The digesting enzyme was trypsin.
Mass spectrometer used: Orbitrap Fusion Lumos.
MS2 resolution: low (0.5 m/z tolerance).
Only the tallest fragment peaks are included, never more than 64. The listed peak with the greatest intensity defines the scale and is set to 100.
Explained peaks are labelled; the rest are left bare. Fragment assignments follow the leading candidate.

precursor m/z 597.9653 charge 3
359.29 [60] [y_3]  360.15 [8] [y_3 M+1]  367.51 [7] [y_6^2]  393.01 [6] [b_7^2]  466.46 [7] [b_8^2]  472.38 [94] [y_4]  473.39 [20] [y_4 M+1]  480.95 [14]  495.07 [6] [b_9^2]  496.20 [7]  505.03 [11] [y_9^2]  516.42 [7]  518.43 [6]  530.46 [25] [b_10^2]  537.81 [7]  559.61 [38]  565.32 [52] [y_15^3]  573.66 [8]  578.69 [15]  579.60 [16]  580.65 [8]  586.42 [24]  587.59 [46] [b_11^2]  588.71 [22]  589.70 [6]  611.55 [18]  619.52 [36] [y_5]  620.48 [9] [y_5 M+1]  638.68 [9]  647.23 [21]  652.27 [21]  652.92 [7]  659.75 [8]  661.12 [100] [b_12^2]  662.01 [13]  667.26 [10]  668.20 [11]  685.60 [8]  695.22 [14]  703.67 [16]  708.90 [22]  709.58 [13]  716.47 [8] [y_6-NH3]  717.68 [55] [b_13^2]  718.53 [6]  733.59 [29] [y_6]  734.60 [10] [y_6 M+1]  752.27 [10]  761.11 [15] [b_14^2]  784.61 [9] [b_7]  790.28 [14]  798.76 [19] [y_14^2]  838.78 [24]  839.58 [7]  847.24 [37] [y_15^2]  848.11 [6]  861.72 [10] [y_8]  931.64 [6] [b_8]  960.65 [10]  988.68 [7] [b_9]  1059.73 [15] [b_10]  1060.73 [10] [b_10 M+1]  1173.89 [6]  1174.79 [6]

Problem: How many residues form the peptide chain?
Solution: Number of residues: 16.

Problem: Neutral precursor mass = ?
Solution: Multiplying (m/z − 1.00728) by 3 gives a neutral mass of 1790.874 Da.

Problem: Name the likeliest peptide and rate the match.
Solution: {"VPSAHYEFGANFLSPR": "very high"}

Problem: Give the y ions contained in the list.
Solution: y3, y4, y5, y6, y8, y9, y14 and y15.

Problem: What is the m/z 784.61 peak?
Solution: The peak at m/z 784.61 comes from b_7, that is, the first 7 residues (VPSAHYE), charge 1+.

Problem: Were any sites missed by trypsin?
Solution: It has none.